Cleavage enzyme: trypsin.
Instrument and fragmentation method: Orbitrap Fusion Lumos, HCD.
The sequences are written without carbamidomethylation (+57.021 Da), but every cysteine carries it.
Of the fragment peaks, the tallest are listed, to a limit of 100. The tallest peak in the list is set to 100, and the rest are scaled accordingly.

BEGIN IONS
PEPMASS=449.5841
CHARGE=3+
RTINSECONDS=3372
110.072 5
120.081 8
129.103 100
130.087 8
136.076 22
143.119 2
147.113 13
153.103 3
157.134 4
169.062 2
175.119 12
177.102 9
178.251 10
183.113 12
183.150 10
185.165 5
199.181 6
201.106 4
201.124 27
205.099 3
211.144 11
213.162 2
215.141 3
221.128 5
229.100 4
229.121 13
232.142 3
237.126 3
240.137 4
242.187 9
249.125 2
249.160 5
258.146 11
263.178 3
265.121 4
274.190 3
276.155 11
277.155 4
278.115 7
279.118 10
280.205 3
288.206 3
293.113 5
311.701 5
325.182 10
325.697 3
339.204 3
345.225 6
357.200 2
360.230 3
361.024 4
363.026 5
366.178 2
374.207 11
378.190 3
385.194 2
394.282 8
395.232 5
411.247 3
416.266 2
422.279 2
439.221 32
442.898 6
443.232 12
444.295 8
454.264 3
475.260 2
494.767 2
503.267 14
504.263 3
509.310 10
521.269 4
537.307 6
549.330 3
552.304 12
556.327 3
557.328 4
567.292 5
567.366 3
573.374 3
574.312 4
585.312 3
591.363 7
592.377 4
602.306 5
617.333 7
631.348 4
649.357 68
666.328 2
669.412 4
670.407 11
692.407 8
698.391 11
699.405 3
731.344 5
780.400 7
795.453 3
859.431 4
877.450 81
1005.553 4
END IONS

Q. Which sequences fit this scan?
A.
* LDLKPMPLYEK | 99%

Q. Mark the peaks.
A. 129.103 -> y1-H2O | 130.087 -> y1-NH3 | 136.076 -> imm Y | 147.113 -> y1 | 183.150 -> internal PL-CO | 201.106 -> internal PM-CO | 201.124 -> a2 | 211.144 -> internal PL | 229.100 -> internal PM | 229.121 -> b2 | 242.187 -> internal LK | 249.160 -> internal LY-CO | 258.146 -> y2-H2O | 265.121 -> internal YE-CO | 276.155 -> y2 | 277.155 -> internal LY | 293.113 -> internal YE | 325.182 -> y5 2+ | 374.207 -> internal PLY | 439.221 -> y3 | 454.264 -> internal DLKP | 494.767 -> y8-NH3 2+ | 552.304 -> y4 | 602.306 -> internal PMPLY | 617.333 -> y10 2+ | 631.348 -> y5-H2O | 649.357 -> y5 | 698.391 -> b6 | 731.344 -> internal PMPLYE | 780.400 -> y6 | 795.453 -> b7 | 859.431 -> y7-H2O | 877.450 -> y7 | 1005.553 -> y8

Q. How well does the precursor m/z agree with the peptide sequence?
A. The deviation from the calculated m/z of 449.5845 is -0.8 ppm.